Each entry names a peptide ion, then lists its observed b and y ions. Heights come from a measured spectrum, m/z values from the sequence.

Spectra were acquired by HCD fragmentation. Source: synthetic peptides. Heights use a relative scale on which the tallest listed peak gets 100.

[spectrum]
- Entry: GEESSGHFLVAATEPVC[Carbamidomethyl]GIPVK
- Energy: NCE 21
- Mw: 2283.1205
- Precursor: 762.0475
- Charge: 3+
No.	m/z	RelativeIntensity	assignment
1	147.113	5	y1+
2	187.071	4	b2+
3	316.114	1	b3+
4	343.234	39	y3+
5	403.146	1	b4+
6	435.249	44	y8++
7	456.318	2	y4+
8	472.709	2	b9++
9	499.771	4	y9++
10	513.340	4	y5+
11	522.243	5	b10++
12	550.294	4	y10++
13	557.762	14	b11++
14	585.813	3	y11++
15	593.280	19	b12++
16	643.804	16	b13++
17	670.866	1	y13++
18	673.370	7	y6+
19	684.258	1	b7+
20	708.326	12	b14++
21	756.852	1	b15++
22	772.439	2	y7+
23	806.386	1	b16++
24	831.327	1	b8+
25	869.491	100	y8+
26	886.401	2	b17++
27	897.982	1	y17++
28	914.912	4	b18++
29	941.498	1	y18++
30	944.411	6	b9+
31	971.454	12	b19++
32	985.014	1	y19++
33	998.534	13	y9+
34	1043.479	14	b10+
35	1049.536	1	y20++
36	1069.515	1	b21++
37	1099.582	13	y10+
38	1114.516	9	b11+
39	1170.619	4	y11+
40	1185.553	9	b12+
41	1241.656	2	y12+
42	1286.601	3	b13+
43	1340.724	1	y13+
44	1415.644	10	b14+
45	1611.765	1	b16+

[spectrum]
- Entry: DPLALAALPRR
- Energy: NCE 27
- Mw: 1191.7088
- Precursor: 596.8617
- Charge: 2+
No.	m/z	RelativeIntensity	assignment
1	175.119	3	y1+
2	213.087	1	b2+
3	326.171	2	b3+
4	342.219	1	y6++
5	397.208	3	b4+
6	398.761	1	y7++
7	428.273	2	y3+
8	434.280	1	y8++
9	490.822	2	y9++
10	510.292	2	b5+
11	539.348	100	y10++
12	541.357	1	y4+
13	581.329	2	b6+
14	612.394	2	y5+
15	652.366	1	b7+
16	683.431	2	y6+
17	765.451	1	b8+
18	796.515	1	y7+
19	867.552	1	y8+
20	980.636	1	y9+
21	1018.604	1	b10+

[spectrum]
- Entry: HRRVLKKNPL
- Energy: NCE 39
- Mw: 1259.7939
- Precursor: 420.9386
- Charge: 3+
No.	m/z	RelativeIntensity	assignment
1	229.155	100	y2+
2	395.762	29	b6++
3	459.809	38	b7++
4	516.831	44	b8++
5	662.421	20	b5+
6	790.516	19	b6+

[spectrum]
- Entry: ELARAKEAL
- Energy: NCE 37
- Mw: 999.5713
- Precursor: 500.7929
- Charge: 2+
No.	m/z	RelativeIntensity	assignment
1	132.102	94	y1+
2	203.139	60	y2+
3	243.134	15	b2+
4	314.171	7	b3+
5	332.182	2	y3+
6	335.206	7	b6++
7	379.730	6	y7++
8	399.727	42	b7++
9	435.246	54	b8++
10	436.272	11	y8++
11	460.277	6	y4+
12	470.272	28	b4+
13	531.314	3	y5+
14	541.309	23	b5+
15	669.404	100	b6+
16	687.415	12	y6+
17	758.452	88	y7+
18	798.447	71	b7+
19	869.484	23	b8+
20	871.536	17	y8+

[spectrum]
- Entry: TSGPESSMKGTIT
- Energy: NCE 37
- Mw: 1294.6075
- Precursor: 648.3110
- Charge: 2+
No.	m/z	RelativeIntensity	assignment
1	120.066	100	y1+
2	189.087	51	b2+
3	233.150	42	y2+
4	246.108	3	b3+
5	343.161	21	b4+
6	519.314	68	y5+
7	525.760	44	y10++
8	650.354	27	y6+
9	737.386	37	y7+
10	824.418	76	y8+
11	953.461	34	y9+
12	962.425	30	b10+
13	1050.514	14	y10+
14	1063.472	31	b11+
15	1107.535	16	y11+

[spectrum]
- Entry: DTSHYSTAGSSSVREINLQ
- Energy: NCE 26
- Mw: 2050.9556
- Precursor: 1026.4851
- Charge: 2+
No.	m/z	RelativeIntensity	assignment
1	147.076	19	y1+
2	260.160	6	y2+
3	374.203	10	y3+
4	441.173	54	b4+
5	604.236	53	b5+
6	691.268	23	b6+
7	772.431	15	y6+
8	783.345	9	b15++
9	792.316	9	b7+
10	839.887	23	b16++
11	863.353	9	b8+
12	874.932	37	y16++
13	896.908	70	b17++
14	918.448	16	y17++
15	953.451	100	b18++
16	958.532	10	y8+
17	968.972	50	y18++
18	1045.564	13	y9+
19	1132.596	14	y10+
20	1189.617	34	y11+
21	1260.654	26	y12+
22	1361.702	23	y13+
23	1448.734	29	y14+

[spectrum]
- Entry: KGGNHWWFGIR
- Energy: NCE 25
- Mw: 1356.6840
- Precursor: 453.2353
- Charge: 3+
No.	m/z	RelativeIntensity	assignment
1	175.119	7	y1+
2	246.650	2	y4++
3	247.627	11	b5++
4	288.203	2	y2+
5	339.690	3	y5++
6	340.667	32	b6++
7	345.224	25	y3+
8	357.188	2	b4+
9	432.729	24	y6++
10	433.706	21	b7++
11	492.293	79	y4+
12	494.247	65	b5+
13	501.259	6	y7++
14	507.241	6	b8++
15	586.791	5	y9++
16	592.293	2	b10++
17	615.302	100	y10++
18	678.372	80	y5+
19	680.326	11	b6+
20	864.452	13	y6+

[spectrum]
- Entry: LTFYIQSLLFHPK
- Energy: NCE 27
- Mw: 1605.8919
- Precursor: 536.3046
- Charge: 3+
No.	m/z	RelativeIntensity	assignment
1	147.113	4	y1+
2	215.139	42	b2+
3	244.166	39	y2+
4	321.192	5	y5++
5	362.207	3	b3+
6	377.734	3	y6++
7	381.224	18	y3+
8	421.250	2	y7++
9	485.279	11	y8++
10	525.271	18	b4+
11	528.293	32	y4+
12	541.821	27	y9++
13	623.353	31	y10++
14	638.355	8	b5+
15	641.377	62	y5+
16	696.887	100	y11++
17	747.411	53	y12++
18	754.461	24	y6+
19	766.413	3	b6+
20	841.493	61	y7+
21	853.445	6	b7+
22	966.529	2	b8+
23	969.552	40	y8+
24	1082.636	26	y9+
25	1245.699	6	y10+